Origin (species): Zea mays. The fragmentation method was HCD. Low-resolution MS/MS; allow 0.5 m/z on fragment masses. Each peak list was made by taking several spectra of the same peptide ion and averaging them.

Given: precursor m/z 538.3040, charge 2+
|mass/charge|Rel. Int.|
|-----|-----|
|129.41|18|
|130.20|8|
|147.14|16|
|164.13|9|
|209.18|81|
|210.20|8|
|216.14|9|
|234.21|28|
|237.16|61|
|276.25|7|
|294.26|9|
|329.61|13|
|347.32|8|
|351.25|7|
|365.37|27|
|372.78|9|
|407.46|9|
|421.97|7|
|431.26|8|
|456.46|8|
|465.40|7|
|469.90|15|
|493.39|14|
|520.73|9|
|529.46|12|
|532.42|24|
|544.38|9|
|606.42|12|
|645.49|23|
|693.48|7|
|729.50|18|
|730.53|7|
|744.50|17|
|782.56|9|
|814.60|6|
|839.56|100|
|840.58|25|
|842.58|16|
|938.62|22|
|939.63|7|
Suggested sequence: HVGHLGGALSK
Match probability: 0.99
Chemical formula: C47H78N16O13; Order not fixed by the main ion series: G6-A8
Peak assignments: {"y_1": 147.14, "a_2": 209.18, "y_2-H2O": 216.14, "y_2": 234.21, "b_2": 237.16, "b_3-H2O": 276.25, "b_3": 294.26, "y_3": 347.32, "b_8++": 365.37, "b_9++": 421.97, "b_4": 431.26, "b_10++": 465.40, "y_10++": 469.90, "parent-H2O++": 529.46, "y_6": 532.42, "b_5": 544.38, "y_7": 645.49, "b_8": 729.50, "b_8 13C": 730.53, "y_8": 782.56, "a_9": 814.60, "y_9": 839.56, "y_9 13C": 840.58, "b_9": 842.58, "y_10": 938.62, "y_10 13C": 939.63}